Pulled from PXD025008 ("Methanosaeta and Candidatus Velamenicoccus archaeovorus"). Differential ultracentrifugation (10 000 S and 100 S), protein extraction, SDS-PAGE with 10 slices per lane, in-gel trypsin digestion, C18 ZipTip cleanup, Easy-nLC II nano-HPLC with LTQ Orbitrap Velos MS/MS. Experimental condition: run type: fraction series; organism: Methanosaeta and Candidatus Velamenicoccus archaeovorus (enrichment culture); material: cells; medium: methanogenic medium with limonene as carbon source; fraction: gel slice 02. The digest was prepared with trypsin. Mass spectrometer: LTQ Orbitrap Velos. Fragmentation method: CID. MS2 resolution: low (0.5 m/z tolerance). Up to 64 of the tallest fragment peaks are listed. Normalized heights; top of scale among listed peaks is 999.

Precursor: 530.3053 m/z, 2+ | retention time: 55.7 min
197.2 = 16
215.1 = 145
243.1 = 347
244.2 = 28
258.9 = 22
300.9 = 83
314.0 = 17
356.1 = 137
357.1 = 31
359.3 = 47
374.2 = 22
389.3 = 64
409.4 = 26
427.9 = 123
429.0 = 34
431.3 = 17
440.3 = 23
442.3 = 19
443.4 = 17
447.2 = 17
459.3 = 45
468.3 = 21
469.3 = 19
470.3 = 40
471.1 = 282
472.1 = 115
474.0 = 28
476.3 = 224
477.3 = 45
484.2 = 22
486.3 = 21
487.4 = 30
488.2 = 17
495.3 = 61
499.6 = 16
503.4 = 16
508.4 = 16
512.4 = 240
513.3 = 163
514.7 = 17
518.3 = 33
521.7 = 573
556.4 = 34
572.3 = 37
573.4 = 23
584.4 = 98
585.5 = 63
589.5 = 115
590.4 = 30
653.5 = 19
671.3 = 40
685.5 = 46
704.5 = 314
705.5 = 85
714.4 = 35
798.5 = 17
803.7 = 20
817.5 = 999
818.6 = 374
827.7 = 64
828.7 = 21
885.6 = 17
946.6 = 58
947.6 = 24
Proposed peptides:
1. IELDLSTLR (99%)
Matched intensity: 73%
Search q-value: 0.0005
Residues the ladder does not order: T7-R9
Fragment ions: 817.5 y7; 521.7 parent-18^2; 818.6 y7 isotope; 243.1 b2; 704.5 y6; 471.1 b4; 476.3 y4; 215.1 a2; 356.1 b3; 472.1 b4 isotope; 589.5 y5; 584.4 b5; 705.5 y6 isotope; 389.3 y3; 946.6 y8; 459.3 y4-17; 477.3 y4 isotope; 671.3 b6; 572.3 y5-17; 556.4 a5; 357.1 b3 isotope; 590.4 y5 isotope; 474.0 y8^2; 409.4 y7^2; 947.6 y8 isotope